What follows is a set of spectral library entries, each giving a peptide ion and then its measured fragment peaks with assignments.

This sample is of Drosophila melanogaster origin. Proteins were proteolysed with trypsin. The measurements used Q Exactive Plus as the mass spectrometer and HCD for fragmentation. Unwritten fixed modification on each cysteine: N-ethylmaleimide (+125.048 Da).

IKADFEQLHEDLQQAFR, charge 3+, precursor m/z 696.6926
  155.127|2
  175.119|5 "y1"
  197.165|2
  199.181|3
  225.160|2 "b2-NH3"
  228.135|5
  242.186|13 "b2"
  313.224|3 "b3"
  314.153|2
  315.168|2 "internal-KAD"
  322.188|2 "y2"
  323.217|8
  334.140|2 "internal-ADF"
  393.225|4 "y3"
  428.251|2 "b4"
  463.183|2 "internal-ADFE"
  485.242|2
  501.263|2
  515.261|4
  521.283|5 "y4"
  527.787|2
  541.786|3 "b9++"
  564.795|2
  572.281|8 "y9++"
  591.240|3
  606.306|2 "b10++"
  628.823|3 "y10++"
  649.338|5 "y5"
  652.992|1
  653.320|8
  658.994|35 "y16+++"
  663.819|4 "b11++"
  683.848|2 "y11-H2O++"
  684.344|3 "y11-NH3++"
  691.015|3 "precursor-NH3+++"
  692.853|3 "y11++"
  704.320|3
  715.359|2
  748.371|2 "y12-H2O++"
  757.374|3 "y12++"
  762.427|7 "y6"
  779.389|7
  795.402|6
  813.384|1
  830.908|17 "y13++"
  835.930|5
  841.383|5
  877.453|11 "y7"
  885.463|3
  888.421|17 "y14++"
  914.932|4 "y15-H2O++"
  915.430|8 "y15-NH3++"
  923.940|100 "y15++"
  945.505|3 "b8"
  964.558|3
  970.425|3
  987.987|11 "y16++"
  1006.495|16 "y8"
  1063.621|2
  1085.455|2
  1143.555|15 "y9"
  1165.494|2
  1256.642|4 "y10"
  1326.602|1
Conf.: 0.99